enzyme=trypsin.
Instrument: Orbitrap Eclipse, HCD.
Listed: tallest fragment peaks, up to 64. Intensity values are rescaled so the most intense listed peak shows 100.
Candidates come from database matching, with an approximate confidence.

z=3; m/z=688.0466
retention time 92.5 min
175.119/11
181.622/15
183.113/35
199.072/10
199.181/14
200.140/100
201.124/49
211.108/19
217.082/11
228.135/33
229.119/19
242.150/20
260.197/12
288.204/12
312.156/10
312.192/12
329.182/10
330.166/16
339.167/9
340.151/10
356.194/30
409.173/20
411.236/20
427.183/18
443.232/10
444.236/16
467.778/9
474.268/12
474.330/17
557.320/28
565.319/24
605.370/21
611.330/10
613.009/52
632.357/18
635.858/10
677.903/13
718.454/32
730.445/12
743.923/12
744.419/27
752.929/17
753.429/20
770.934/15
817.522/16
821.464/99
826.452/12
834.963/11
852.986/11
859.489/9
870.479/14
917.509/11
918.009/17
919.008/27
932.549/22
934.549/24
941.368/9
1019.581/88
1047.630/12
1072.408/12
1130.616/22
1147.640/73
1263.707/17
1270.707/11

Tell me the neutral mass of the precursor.
2061.118 Da, calculated as (m/z − 1.00728) × 3.

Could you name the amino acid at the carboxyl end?
R, arginine.

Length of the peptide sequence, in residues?
Residue count: 18.

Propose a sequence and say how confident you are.
EVESIQLSELLPLHGEIR (prob. 0.99)

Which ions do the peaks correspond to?
821.464: y7, 201.124: a2, 744.419: y13-NH3^2+, 934.549: y8, 753.429: y13^2+ M+1, 411.236: y7^2+, 211.108: b2-H2O, 229.119: b2, 427.183: b4-H2O, 632.357: y11^2+, 1263.707: y11, 752.929: y13^2+, 918.009: y16^2+ M+1, 330.166: a3, 1047.630: y9, 743.923: y13-H2O^2+, 288.204: y2, 474.268: y4, 175.119: y1, 852.986: y15^2+, 917.509: y16^2+, 611.330: y5, 340.151: b3-H2O, 329.182: internal SIQ, 467.778: y8^2+
Probable co-eluting peptide: NLQSDVLMTIIK/2 at m/z 687.89, with 228.135: b2, 260.197: y2, 356.194: b3, 474.330: y4, 605.370: y5, 718.454: y6, 817.522: y7, 932.549: y8, 1019.581: y9, 1147.640: y10